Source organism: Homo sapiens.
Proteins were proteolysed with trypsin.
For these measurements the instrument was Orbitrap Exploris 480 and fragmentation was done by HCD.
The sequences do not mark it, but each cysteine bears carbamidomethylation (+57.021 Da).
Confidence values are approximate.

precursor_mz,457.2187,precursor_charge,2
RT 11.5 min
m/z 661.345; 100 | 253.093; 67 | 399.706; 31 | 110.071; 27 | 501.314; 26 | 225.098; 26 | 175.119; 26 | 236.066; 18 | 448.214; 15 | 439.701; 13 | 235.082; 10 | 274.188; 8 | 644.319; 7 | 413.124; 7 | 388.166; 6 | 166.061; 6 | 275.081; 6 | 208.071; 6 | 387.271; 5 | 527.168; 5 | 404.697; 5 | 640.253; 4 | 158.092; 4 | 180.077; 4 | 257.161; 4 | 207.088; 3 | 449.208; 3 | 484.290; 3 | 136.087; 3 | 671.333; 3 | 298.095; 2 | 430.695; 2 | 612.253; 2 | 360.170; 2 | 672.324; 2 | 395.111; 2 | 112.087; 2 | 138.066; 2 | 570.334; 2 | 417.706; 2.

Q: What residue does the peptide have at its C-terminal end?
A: Arginine (R)

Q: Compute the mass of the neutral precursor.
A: First m/z − 1.00728, then × 2: 912.423 Da.

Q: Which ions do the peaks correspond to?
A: 110.071 is H immonium | 112.087 is R-NH3 immonium | 158.092 is y1-NH3 | 175.119 is y1 | 225.098 is a2 | 235.082 is b2-H2O | 253.093 is b2 | 257.161 is y2-NH3 | 274.188 is y2 | 275.081 is int(CN) | 298.095 is int(HC) | 387.271 is y3 | 388.166 is int(CNI) | 395.111 is b3-H2O | 399.706 is y6(2+) | 413.124 is b3 | 448.214 is precursor-H2O(2+) | 484.290 is y4-NH3 | 501.314 is y4 | 527.168 is b4 | 612.253 is a5 | 640.253 is b5 | 644.319 is y5-NH3 | 661.345 is y5

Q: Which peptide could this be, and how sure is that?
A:
  DHCNIVR | 99%